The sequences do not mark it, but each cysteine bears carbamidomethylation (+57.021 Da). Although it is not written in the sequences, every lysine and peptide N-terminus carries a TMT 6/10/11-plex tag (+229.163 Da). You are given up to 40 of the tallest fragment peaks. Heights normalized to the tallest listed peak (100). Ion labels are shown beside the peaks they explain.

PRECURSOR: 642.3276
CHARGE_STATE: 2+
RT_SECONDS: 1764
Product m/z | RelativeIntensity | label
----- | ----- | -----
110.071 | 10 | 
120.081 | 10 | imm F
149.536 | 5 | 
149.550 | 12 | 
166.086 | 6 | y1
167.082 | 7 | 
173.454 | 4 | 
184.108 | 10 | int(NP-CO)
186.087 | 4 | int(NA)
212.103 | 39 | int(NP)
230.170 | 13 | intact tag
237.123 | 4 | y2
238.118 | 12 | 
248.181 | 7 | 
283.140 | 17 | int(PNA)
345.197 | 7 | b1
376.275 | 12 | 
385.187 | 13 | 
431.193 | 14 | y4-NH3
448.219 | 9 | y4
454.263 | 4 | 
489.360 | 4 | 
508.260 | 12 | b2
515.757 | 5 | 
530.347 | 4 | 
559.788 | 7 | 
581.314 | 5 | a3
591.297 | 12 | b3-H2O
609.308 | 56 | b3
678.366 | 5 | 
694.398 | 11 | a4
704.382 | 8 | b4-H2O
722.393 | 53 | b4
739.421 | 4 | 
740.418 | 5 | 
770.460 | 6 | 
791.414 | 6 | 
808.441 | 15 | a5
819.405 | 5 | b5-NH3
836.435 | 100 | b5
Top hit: DYTINPNAF
Confidence in the match: confident
Other contenders: none close
Modifications: only the fixed ones | Precursor mass error: +0.8 ppm | Backbone bonds with an ion: 7 of 8 | From protein: Calicin (CCIN, Q13939) | Protein's organism: Homo sapiens | Specificity: one end was not made by the enzyme

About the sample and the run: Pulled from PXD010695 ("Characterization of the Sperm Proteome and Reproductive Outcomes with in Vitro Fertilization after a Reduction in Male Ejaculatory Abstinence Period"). The sample derives from Homo sapiens. Conditions of this sample: material: sperm from semen; clinical group: normal. For digestion, trypsin was used. Data were collected with HCD fragmentation on Orbitrap Fusion.